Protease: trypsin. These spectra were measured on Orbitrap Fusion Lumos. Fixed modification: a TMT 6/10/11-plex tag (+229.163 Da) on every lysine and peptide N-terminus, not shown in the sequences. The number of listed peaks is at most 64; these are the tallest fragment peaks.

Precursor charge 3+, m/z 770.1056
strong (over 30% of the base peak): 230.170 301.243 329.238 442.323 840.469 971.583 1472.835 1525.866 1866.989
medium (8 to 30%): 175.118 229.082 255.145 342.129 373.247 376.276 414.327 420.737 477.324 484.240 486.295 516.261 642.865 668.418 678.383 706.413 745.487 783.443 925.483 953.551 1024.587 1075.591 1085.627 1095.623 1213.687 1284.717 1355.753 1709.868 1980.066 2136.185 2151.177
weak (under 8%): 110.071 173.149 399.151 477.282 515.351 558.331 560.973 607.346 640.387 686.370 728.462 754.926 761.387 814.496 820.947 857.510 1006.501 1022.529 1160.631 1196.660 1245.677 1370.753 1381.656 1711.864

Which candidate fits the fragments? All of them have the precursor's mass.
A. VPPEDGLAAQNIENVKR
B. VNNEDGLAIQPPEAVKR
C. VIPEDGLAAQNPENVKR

C fits best. In terms of matched b and y ions, the counts are 5 for A, 4 for B and 24 for C.

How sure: near certain, 99%
Peak identities:
175.118 → y1
745.487 → y4
373.247 → y4^2
971.583 → y6
486.295 → y6^2
1085.627 → y7
1213.687 → y8
607.346 → y8^2
1284.717 → y9
642.865 → y9^2
1355.753 → y10
678.383 → y10^2
1525.866 → y12
820.947 → y13^2
1866.989 → y15
1980.066 → y16
329.238 → b1
442.323 → b2
668.418 → b4
783.443 → b5
840.469 → b6
953.551 → b7
1024.587 → b8
1095.623 → b9
515.351 → y2-NH3
728.462 → y4-NH3
857.510 → y5-NH3
1196.660 → y8-NH3
754.926 → y12-NH3^2
925.483 → y15-NH3^2
301.243 → a1
414.327 → a2
342.129 → int. PED
399.151 → int. PEDG
230.170 → intact tag